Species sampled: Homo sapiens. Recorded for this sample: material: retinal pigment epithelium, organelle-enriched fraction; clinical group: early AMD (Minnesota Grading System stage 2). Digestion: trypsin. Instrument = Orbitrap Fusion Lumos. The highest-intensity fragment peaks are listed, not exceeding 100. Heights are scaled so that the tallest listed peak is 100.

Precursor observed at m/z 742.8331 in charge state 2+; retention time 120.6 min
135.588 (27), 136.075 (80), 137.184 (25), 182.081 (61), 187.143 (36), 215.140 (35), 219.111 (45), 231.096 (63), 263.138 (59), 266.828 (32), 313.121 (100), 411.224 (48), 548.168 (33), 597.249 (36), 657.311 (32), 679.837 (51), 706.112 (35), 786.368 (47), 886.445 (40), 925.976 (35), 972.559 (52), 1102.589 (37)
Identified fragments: y1 at 182.081, y2 at 313.121, b7 at 786.368, EPAL internal at 411.224, imm Y at 136.075
Proposed sequence: DLM[Oxidation]EPALESAVMY (90%)
Mods: oxidation on M3 | Monoisotopic mass: 1483.6575 Da | Precursor error: -3.9 ppm | Explained intensity: 33% | Cleavages seen: 3 of 12 | Protein's organism: Homo sapiens | Measured neutral mass: 1483.652 Da